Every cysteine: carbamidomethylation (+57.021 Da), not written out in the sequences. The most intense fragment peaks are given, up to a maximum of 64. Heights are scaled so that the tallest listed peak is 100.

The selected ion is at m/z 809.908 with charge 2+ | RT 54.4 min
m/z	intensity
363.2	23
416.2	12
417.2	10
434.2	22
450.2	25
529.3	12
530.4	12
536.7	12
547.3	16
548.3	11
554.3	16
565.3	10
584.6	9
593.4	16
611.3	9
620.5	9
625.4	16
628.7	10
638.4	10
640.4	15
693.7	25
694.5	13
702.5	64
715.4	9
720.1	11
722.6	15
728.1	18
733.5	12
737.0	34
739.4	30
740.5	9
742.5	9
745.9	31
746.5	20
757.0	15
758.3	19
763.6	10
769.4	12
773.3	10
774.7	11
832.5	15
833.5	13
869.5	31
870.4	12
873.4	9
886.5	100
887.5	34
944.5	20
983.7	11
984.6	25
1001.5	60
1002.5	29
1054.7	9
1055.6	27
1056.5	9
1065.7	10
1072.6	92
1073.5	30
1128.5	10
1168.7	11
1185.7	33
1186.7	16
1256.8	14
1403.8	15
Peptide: SQFALADFNANHRK, 99%
Mods: none; Molecular formula: C71H107N23O21; Matched intensity: 62%; Cleavages seen: 10 of 13; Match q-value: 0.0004; Order not fixed by the main ion series: S1-Q2, N11-R13
Fragment annotation:
363.2 → b3
416.2 → b4-H2O
434.2 → b4
529.3 → b5-H2O
530.4 → b5-NH3
547.3 → b5
554.3 → y4
593.4 → y10++
625.4 → y5
702.5 → y12++
715.4 → b7-H2O
737.0 → b13++
739.4 → y6
740.5 → y6 iso1
869.5 → y7-NH3
870.4 → y7-NH3 iso1
886.5 → y7
887.5 → y7 iso1
1001.5 → y8
1002.5 → y8 iso1
1055.6 → y9-NH3
1056.5 → y9-NH3 iso1
1065.7 → b10
1072.6 → y9
1073.5 → y9 iso1
1185.7 → y10
1186.7 → y10 iso1
1256.8 → y11
1403.8 → y12

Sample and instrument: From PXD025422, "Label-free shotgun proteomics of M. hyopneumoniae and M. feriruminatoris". The study covers Mesomycoplasma hyopneumoniae 232 and Mycoplasma feriruminatoris. Recorded for this sample: strain: 232; material: cells; medium: Hayflick medium without glucose with 0.5% sodium pyruvate; time: 48 h growth. Digestion was done with trypsin. Instrument: LTQ Orbitrap Velos, CID. The fragment scans are low resolution (about ±0.5 m/z).